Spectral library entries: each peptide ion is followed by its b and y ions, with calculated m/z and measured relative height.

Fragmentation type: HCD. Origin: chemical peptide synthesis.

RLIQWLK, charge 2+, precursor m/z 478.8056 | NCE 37
147.113|3408 [y1] 256.171|299 [b4++] 260.197|1285 [y2] 270.192|598 [b2] 349.211|130 [b5++]
383.277|2050 [b3] 446.276|343 [y3] 511.335|10000 [b4] 574.335|44 [y4] 687.419|117 [y5]
697.414|6353 [b5] 800.503|77 [y6] 810.498|1333 [b6]

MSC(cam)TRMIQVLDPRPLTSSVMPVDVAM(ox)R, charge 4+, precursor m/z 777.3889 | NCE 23
175.119|434 [y1] 219.080|127 [b2] 322.154|233 [y2] 393.191|260 [y3] 402.208|5801 [y7++]
467.728|1865 [y8++] 492.260|516 [y4] 504.725|633 [b8++] 554.259|726 [b9++] 591.311|232 [y16+++]
600.309|370 [b15+++] 607.287|1073 [y5] 610.801|298 [b10++] 668.315|717 [b11++] 700.371|334 [y19+++]
706.355|1121 [y6] 759.886|353 [y14++] 803.408|10000 [y7] 872.432|446 [b23+++] 886.463|980 [y16++]
934.448|1432 [y8] 950.484|699 [b16++] 963.492|319 [y25+++] 1000.519|325 [y18++] 1037.516|2163 [b18++]
1087.050|5029 [b19++] 1152.570|3171 [b20++] 1335.622|1393 [b11]

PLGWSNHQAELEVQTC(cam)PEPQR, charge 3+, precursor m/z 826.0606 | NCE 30
175.119|1123 [y1] 211.144|2191 [b2] 268.166|1180 [b3] 313.666|770 [y5++] 393.682|603 [y6++]
396.693|269 [b7++] 400.230|4712 [y3] 454.245|427 [b4] 460.722|1263 [b8++] 496.241|1221 [b9++]
508.235|198 [y8++] 529.273|626 [y4] 560.762|6162 [b10++] 617.304|2766 [b11++] 626.326|10000 [y5]
655.320|389 [b6] 681.826|6460 [b12++] 731.360|1133 [b13++] 786.356|4331 [y6] 792.379|1691 [b7]
795.389|785 [b14++] 845.913|217 [b15++] 887.404|7568 [y7] 920.437|1040 [b8] 974.455|212 [b17++]
991.474|1068 [b9] 1015.463|5825 [y8] 1114.531|2900 [y9] 1120.517|1818 [b10] 1133.519|1158 [y19++]
1190.061|354 [y20++] 1233.601|1388 [b11] 1243.574|1680 [y10] 1356.658|752 [y11] 1362.644|2291 [b12]
1461.712|1238 [b13] 1485.700|339 [y12] 1556.737|420 [y13] 1589.771|238 [b14]

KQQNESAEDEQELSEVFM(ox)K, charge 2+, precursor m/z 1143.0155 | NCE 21
294.148|3335 [y2] 385.219|1301 [b3] 441.217|6523 [y3] 540.285|4729 [y4] 628.297|5015 [y10++]
628.305|5015 [b5] 669.328|2150 [y5] 756.360|5327 [y6] 786.374|2321 [b7] 869.444|1956 [y7]
915.417|4116 [b8] 998.486|1880 [y8] 1030.444|9585 [b9] 1069.963|4458 [b18++] 1078.968|10000 [y18++]
1126.545|4233 [y9] 1159.486|2812 [b10] 1255.588|5820 [y10] 1287.545|2289 [b11] 1370.614|3459 [y11]
1529.671|3459 [b13] 1844.814|3774 [b16] 1991.883|1921 [b17]

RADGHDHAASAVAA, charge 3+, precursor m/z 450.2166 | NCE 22
161.092|2900 [y2] 260.160|70 [y3] 343.172|87 [b3] 395.173|136 [b7++] 430.692|360 [b8++]
466.210|752 [b9++] 509.726|812 [b10++] 537.253|200 [b5] 545.245|7285 [b11++] 594.779|10000 [b12++]
630.297|3164 [b13++] 652.280|85 [b6] 789.339|61 [b7]

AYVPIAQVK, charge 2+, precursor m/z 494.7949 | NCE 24
147.113|141 [y1] 235.108|5938 [b2] 328.211|3181 [y6++] 334.176|1451 [b3] 374.240|78 [y3]
377.745|1394 [y7++] 445.277|271 [y4] 558.361|263 [y5] 655.414|10000 [y6] 754.482|1228 [y7]

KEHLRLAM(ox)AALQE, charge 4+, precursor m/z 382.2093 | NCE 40
148.060|7407 [y1] 258.145|610 [b2] 276.119|267 [y2] 283.508|1653 [b7+++] 332.520|1658 [b8+++]
332.698|437 [b5++] 389.240|587 [b6++] 395.204|461 [b3] 424.759|10000 [b7++] 498.276|8164 [b8++]
508.288|272 [b4] 533.795|3396 [b9++] 569.313|479 [b10++] 664.389|492 [b5] 777.473|269 [b6]
848.510|797 [b7] 995.545|258 [b8] 1066.583|240 [b9]

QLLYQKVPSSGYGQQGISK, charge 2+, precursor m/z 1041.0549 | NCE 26
147.113|104 [y1] 234.145|554 [y2] 242.150|568 [b2] 355.234|931 [b3] 404.250|498 [y4]
518.297|514 [b4] 532.309|155 [y5] 646.356|752 [b5] 717.389|462 [y7] 718.381|147 [y14++]
774.451|964 [b6] 863.942|945 [y16++] 867.944|118 [b16++] 873.519|6064 [b7] 920.484|870 [y17++]
924.486|476 [b17++] 937.474|375 [y9] 968.002|522 [b18++] 1024.506|576 [y10] 1111.538|192 [y11]
1208.591|10000 [y12] 1307.659|1743 [y13] 1435.754|578 [y14] 1563.812|201 [y15]

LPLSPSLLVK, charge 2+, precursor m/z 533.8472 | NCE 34
147.113|1235 [y1] 211.144|5659 [b2] 246.181|607 [y2] 324.228|428 [b3] 328.721|520 [y6++]
359.265|550 [y3] 372.237|137 [y7++] 411.260|1566 [b4] 472.349|147 [y4] 477.305|8247 [y9++]
559.381|349 [y5] 595.345|432 [b6] 656.434|5576 [y6] 708.429|894 [b7] 743.466|10000 [y7]
821.513|295 [b8] 856.550|6006 [y8] 953.603|2034 [y9]

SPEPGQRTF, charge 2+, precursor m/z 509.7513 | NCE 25
166.086|249 [y1] 185.092|2042 [b2] 267.134|184 [y2] 304.661|104 [y5++] 314.135|3860 [b3]
353.188|1630 [y6++] 376.688|75 [b7++] 411.187|80 [b4] 417.709|386 [y7++] 423.235|356 [y3]
427.212|300 [b8++] 466.235|1641 [y8++] 468.209|54 [b5] 551.294|146 [y4] 596.267|74 [b6]
608.315|673 [y5] 705.368|10000 [y6] 752.369|107 [b7] 834.410|1527 [y7] 853.416|63 [b8]
931.463|54 [y8]

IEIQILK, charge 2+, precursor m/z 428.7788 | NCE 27
147.113|1182 [y1] 243.134|4729 [b2] 260.197|1251 [y2] 307.715|225 [y5++] 356.218|342 [b3]
373.281|1414 [y3] 484.277|1196 [b4] 501.340|1399 [y4] 597.361|501 [b5] 614.424|10000 [y5]
743.466|9160 [y6]

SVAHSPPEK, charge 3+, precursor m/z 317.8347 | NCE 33
147.113|9004 [y1] 187.108|1372 [b2] 235.634|593 [y4++] 258.145|3308 [b3] 276.155|2349 [y2]
338.674|1740 [b7++] 347.680|3057 [y6++] 373.208|8047 [y3] 383.198|1661 [y7++] 395.204|1292 [b4]
470.261|10000 [y4] 557.293|4612 [y5]